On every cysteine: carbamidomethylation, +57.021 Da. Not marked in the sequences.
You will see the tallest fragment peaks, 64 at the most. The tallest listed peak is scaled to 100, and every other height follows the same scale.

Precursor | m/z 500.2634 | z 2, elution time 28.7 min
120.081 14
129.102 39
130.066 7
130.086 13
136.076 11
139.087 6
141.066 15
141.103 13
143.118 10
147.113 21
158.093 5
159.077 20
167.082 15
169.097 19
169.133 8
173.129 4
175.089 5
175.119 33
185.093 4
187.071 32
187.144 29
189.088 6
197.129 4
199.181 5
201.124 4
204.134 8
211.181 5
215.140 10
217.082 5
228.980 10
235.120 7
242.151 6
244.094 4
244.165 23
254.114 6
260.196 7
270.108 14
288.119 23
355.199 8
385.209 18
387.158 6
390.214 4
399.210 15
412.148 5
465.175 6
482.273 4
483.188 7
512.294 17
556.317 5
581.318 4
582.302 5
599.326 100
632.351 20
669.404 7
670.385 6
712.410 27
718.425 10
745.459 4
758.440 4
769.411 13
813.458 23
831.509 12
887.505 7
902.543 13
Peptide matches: {"GETISLSHR": 0.99}
Modified residues: none
Calculated monoisotopic mass: 998.5145 Da
Error: -2.3 ppm
Matched intensity: 39%
Peak identities: y5 599.326, y1 175.119, b2 187.071, y6 712.410, b3 288.119, y7 813.458, a2 159.077, y4 512.294, y3 399.210, b3-H2O 270.108, y1-NH3 158.093, y5-NH3 582.302, y5-H2O 581.318

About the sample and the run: Sample conditions: organism: Metallosphaera javensis; material: whole cells; treatment: none (host monoculture). Proteins were subjected to digestion with trypsin. Instrument used: Orbitrap Exploris 480. Fragmentation used: HCD.